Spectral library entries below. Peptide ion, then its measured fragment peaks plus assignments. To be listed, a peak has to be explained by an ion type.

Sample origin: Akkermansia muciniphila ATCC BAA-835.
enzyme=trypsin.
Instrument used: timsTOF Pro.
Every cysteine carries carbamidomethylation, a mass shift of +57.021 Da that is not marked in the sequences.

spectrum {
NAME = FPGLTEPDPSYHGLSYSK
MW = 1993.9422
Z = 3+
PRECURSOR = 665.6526
               M/Z  RelativeIntensity         Annotation
           302.145                 60                 b3
           387.237                 51                 a4
           415.232                 43                 b4
           477.734                 15               y8++
           484.235                 12                 y4
           498.251                 27     PGLTE internal
           498.271                 11             b5-H2O
           516.278                 26                 b5
           560.772                 13          y10-H2O++
           627.315                 22             b6-H2O
           645.321                 44                 b6
           654.344                 64                 y6
           655.312                 22    PSYHGL internal
           791.401                102                 y7
           857.399                142                 b8
           954.464                 19                 b9
          1041.486                 31                b10
          1138.547                603                y10
          1253.575                 20                y11
          1341.611                 18                b12
          1350.627                232                y12
          1461.662                 41            y13-H2O
          1479.668                 46                y13
          1580.722                 54                y14
          1598.760                 17                b15
          1750.819                 75                y16
          1761.815                 14                b16
          1829.870                 32            y17-H2O
          1847.876                424                y17
          1994.942                999          precursor
}
Confidence: 0.99